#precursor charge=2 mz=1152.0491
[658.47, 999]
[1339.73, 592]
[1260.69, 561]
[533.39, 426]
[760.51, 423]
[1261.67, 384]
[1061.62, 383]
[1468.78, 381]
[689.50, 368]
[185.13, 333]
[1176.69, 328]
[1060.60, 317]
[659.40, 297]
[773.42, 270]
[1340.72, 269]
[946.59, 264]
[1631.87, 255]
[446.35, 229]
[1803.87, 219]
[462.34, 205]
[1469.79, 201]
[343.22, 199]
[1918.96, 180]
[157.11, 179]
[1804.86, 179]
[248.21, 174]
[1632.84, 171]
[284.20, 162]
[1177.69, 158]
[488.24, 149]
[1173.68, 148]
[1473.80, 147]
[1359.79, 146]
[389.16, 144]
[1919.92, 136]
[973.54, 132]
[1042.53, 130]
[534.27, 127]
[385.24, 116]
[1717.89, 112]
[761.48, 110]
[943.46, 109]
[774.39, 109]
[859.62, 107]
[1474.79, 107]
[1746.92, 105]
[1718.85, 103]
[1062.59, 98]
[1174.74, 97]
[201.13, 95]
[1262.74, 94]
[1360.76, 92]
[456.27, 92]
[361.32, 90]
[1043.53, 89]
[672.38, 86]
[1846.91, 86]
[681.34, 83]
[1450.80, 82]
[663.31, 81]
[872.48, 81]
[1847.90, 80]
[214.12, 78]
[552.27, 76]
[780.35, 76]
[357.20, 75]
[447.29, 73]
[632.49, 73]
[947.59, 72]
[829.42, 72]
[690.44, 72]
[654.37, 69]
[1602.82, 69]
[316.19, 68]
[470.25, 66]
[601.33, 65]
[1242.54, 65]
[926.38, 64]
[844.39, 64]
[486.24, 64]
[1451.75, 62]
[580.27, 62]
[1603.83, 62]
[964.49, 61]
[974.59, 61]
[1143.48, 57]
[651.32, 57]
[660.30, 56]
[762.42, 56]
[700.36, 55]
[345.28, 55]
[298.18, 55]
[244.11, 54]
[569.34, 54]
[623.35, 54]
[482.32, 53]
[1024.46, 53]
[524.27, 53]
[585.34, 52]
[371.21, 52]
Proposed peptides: {"VNELEDENVSLSTVDPDTGLR isolated at M+1": "35%", "VNELEDEN(+0.98)VSLSTVDPDTGLR": "30%"}
A deamidated peptide is hard to tell from a heavier isotope of the unmodified one.
Fragment assignments for the leading candidate: y6 at 658.47, y12 at 1260.69, y12 M+1 at 1261.67, y10 at 1060.60, y6 M+1 at 659.40, y7 at 773.42, y4 at 446.35, b3 at 343.22, y1-H2O at 157.11, y11 at 1173.68, y14 at 1473.80, y13 at 1359.79, y9 at 973.54, b9 at 1042.53, y16 at 1717.89, b8 at 943.46, y7 M+1 at 774.39, y16^2+ at 859.62, y14 M+1 at 1474.79, y16 M+1 at 1718.85, y11 M+1 at 1174.74, y13 M+1 at 1360.76, b4 at 456.27, a6 at 672.38, y17 at 1846.91, y8 at 872.48, y17 M+1 at 1847.90, b2 at 214.12, y4 M+1 at 447.29, b7 at 829.42, y15 at 1602.82, b11 at 1242.54, b8-NH3 at 926.38, y15 M+1 at 1603.83, y9 M+1 at 974.59, b6 at 700.36, y3 at 345.28, b9-H2O at 1024.46, b5 at 585.34

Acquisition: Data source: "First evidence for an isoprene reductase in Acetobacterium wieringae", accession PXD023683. The sample: organism: enrichment culture (Acetobacterium wieringae and Comamonas sp.); material: cells; medium: H2/bicarbonate minimal medium; treatment: no isoprene; time: 10 days. Enzymatic digestion was performed using trypsin. Instrument: Orbitrap Fusion Lumos, HCD. The fragment scans are low resolution (about ±0.5 m/z).